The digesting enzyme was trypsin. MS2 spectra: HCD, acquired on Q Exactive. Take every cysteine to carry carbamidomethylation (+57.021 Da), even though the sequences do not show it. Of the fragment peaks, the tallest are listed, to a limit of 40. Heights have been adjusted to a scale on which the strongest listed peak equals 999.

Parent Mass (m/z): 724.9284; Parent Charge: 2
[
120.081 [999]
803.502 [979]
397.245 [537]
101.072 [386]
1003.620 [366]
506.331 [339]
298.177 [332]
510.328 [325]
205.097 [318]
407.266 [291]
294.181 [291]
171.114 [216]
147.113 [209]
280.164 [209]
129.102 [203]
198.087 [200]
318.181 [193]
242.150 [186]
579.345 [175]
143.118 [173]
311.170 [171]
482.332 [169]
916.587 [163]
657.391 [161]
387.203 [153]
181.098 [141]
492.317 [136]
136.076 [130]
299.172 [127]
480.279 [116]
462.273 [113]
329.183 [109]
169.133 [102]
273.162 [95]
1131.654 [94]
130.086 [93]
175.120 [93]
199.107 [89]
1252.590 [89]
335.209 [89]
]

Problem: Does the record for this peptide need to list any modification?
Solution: No.

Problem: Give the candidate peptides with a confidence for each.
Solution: FGIQSLPTVVLFK - almost certain

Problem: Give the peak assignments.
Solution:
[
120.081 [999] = F immonium
803.502 [979] = y_7
397.245 [537] = internal-PTVV
101.072 [386] = Q immonium
1003.620 [366] = y_9
506.331 [339] = y_4
298.177 [332] = internal-SLP
510.328 [325] = internal-PTVVL
205.097 [318] = b_2
407.266 [291] = y_3
294.181 [291] = y_2
171.114 [216] = internal-GI
147.113 [209] = y_1
280.164 [209] = internal-SLP-18
129.102 [203] = y_1-18
198.087 [200] = unknown
318.181 [193] = b_3
242.150 [186] = internal-IQ
579.345 [175] = unknown
143.118 [173] = internal-GI-28
311.170 [171] = internal-IQS-18
482.332 [169] = unknown
916.587 [163] = y_8
657.391 [161] = unknown
387.203 [153] = unknown
181.098 [141] = internal-PT-18
492.317 [136] = unknown
136.076 [130] = unknown
299.172 [127] = internal-GIQ
480.279 [116] = unknown
462.273 [113] = unknown
329.183 [109] = internal-IQS
169.133 [102] = unknown
273.162 [95] = unknown
1131.654 [94] = unknown
130.086 [93] = y_1-17
175.120 [93] = unknown
199.107 [89] = internal-PT
1252.590 [89] = unknown
335.209 [89] = unknown
]

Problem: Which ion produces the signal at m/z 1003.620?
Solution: The m/z 1003.620 peak is y_9, meaning the last 9 residues (SLPTVVLFK), charge 1+.

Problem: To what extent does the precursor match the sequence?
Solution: The calculated m/z comes out at 724.9292, for an error of -1.1 ppm.

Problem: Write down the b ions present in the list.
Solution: b2 and b3.